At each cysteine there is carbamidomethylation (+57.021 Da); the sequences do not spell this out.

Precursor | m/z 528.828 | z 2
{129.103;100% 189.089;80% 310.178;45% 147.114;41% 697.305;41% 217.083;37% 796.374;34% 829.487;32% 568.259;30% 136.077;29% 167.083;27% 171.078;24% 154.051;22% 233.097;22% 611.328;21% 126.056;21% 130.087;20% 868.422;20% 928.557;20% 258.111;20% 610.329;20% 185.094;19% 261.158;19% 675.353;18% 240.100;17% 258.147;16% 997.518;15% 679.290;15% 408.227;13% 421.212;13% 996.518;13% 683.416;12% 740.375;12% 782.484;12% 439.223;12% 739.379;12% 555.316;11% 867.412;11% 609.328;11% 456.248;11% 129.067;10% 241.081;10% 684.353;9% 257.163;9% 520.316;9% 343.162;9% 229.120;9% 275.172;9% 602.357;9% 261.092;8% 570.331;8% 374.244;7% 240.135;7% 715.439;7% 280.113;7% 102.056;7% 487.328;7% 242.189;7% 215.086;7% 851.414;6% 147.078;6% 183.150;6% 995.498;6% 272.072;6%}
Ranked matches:
1. KVNIDLVQK (prob. 99%)
Modified residues: none | Theoretical neutral mass: 1055.6339 Da | Cleavages seen: 8 of 8 | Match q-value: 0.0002 | Precursor neutral mass: 1055.641 Da
Fragment annotation: 129.10 [y(1)-H2O]; 147.11 [y(1)]; 829.49 [y(7)]; 130.09 [y(1)-NH3]; 928.56 [y(8)]; 258.15 [y(2)-NH3]; 683.42 [b(6)]; 782.48 [b(7)]; 257.16 [y(2)-H2O]; 520.32 [prec-NH3++]; 275.17 [y(2)]; 602.36 [y(5)]; 570.33 [b(5)]; 374.24 [y(3)]; 715.44 [y(6)]; 487.33 [y(4)]
Looks chimeric with: EMVECFNK, 2+, precursor 528.73. Ions: 261.09 [b(2)]; 261.16 [y(2)]; 408.23 [y(3)]; 568.26 [y(4)]; 697.31 [y(5)]; 796.37 [y(6)]

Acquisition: Proteolysis: trypsin. The peptide ions were fragmented by HCD; the mass spectrometer was Orbitrap Fusion Lumos.